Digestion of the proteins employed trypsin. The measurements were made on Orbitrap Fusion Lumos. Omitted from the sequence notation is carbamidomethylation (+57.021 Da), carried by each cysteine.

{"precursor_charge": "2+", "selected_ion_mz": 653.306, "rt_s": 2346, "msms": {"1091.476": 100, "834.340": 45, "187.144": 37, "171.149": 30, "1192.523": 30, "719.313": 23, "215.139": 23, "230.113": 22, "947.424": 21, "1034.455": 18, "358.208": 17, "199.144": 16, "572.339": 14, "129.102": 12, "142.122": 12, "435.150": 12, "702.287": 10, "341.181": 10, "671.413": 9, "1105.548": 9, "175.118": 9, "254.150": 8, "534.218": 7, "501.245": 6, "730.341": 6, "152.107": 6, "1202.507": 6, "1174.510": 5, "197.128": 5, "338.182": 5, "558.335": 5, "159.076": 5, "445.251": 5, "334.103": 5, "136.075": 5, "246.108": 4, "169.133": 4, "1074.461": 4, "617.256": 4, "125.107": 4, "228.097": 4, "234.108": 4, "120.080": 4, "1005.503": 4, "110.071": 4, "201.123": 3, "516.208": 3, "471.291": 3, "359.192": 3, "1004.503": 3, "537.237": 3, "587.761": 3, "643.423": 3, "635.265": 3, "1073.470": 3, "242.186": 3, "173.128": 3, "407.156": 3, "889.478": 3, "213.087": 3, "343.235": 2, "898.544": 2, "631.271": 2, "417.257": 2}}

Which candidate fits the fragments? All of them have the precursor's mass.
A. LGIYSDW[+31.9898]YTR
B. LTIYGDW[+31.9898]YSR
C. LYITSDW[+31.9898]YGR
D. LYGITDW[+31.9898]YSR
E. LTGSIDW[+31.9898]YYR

Select E (LTGSIDW[+31.9898]YYR).

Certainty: 0.90
Annotation:
m/z 175.118: y1
m/z 338.182: y2
m/z 501.245: y3
m/z 719.313: y4
m/z 834.340: y5
m/z 947.424: y6
m/z 1034.455: y7
m/z 1091.476: y8
m/z 1192.523: y9
m/z 215.139: b2
m/z 359.192: b4
m/z 702.287: y4-NH3
m/z 1073.470: y8-H2O
m/z 537.237: y8-H2O++
m/z 1174.510: y9-H2O
m/z 587.761: y9-H2O++
m/z 197.128: b2-H2O
m/z 254.150: b3-H2O
m/z 341.181: b4-H2O
m/z 187.144: a2
m/z 159.076: internal TG
m/z 173.128: internal SI-CO
m/z 201.123: internal SI
m/z 228.097: internal TGS-H2O
m/z 246.108: internal TGS
m/z 334.103: internal DW[+31.9898]
m/z 534.218: internal SIDW[+31.9898]
m/z 136.075: Imm-Y